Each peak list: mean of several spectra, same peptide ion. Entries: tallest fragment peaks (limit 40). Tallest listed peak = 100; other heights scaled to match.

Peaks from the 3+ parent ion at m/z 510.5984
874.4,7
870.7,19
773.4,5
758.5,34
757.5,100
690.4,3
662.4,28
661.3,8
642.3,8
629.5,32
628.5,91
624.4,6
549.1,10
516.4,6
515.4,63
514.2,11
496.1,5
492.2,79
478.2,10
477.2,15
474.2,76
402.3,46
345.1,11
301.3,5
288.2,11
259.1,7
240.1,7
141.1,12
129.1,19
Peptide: GEESEQIELLNIR, 99%
Modified residues: none | Elemental formula: C64H108N18O25 | Theoretical neutral mass: 1528.7733 Da | Species: Escherichia coli
Ions assigned: 757.5 (y6); 628.5 (y5); 515.4 (y4); 402.3 (y3); 758.5 (y6 isotope); 629.5 (y5 isotope); 870.7 (y7); 514.2 (b5-H2O); 288.2 (y2); 642.3 (b6-H2O); 874.4 (a8); 516.4 (y4 isotope); 773.4 (b7)

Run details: Organism(s): Escherichia coli. These are HCD spectra. Fragment m/z values are accurate only to about 0.5.